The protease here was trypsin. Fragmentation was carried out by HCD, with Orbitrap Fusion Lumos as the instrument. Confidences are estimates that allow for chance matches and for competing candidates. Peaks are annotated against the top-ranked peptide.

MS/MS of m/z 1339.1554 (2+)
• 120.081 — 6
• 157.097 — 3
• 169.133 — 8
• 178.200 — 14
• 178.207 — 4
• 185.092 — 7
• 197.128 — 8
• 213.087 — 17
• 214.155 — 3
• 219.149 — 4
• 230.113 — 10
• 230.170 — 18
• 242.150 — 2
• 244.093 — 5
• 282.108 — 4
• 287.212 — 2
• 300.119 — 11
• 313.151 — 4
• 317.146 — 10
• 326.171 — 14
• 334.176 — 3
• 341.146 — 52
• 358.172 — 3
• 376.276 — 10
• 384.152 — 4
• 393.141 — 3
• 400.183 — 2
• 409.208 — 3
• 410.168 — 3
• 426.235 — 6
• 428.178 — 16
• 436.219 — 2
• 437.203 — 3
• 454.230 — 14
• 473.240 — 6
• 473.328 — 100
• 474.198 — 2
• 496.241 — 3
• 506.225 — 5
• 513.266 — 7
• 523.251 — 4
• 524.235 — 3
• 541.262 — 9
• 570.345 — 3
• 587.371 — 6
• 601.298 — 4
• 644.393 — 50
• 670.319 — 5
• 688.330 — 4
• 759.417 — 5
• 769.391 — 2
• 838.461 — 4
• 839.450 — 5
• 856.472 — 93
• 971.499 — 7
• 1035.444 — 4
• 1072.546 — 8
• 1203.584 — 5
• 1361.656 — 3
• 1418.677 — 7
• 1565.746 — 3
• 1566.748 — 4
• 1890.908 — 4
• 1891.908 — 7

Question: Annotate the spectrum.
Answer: 376.276 = y1, 473.328 = y2, 587.371 = y3, 644.393 = y4, 759.417 = y5, 856.472 = y6, 971.499 = y7, 1072.546 = y8, 1203.584 = y9, 1361.656 = y11, 1418.677 = y12, 1565.746 = y13, 1890.908 = y16, 334.176 = b3, 570.345 = y3-NH3, 838.461 = y6-H2O, 839.450 = y6-NH3, 769.391 = b7-H2O, 219.149 = a2, 157.097 = int SP-CO, 169.133 = int PV-CO, 185.092 = int SP, 197.128 = int PV, 213.087 = int PD, 214.155 = int QL-CO, 242.150 = int QL, 244.093 = int DQ, 282.108 = int SPD-H2O, 300.119 = int SPD, 326.171 = int PVE, 341.146 = int PDQ, 384.152 = int PDGN, 428.178 = int SPDQ, 454.230 = int PDQL, 473.240 = int PVEF, 120.081 = F immonium, 230.170 = tag ion, 1566.748 = y13 M+1, 1891.908 = y16 M+1

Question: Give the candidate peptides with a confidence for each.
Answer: FVSPDQLPVEFGGTMTDPDGNPK(tmt) (prob. 0.99)

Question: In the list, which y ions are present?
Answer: y1, y2, y3, y4, y5, y6, y7, y8, y9, y11, y12, y13 and y16.

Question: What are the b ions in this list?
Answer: b3.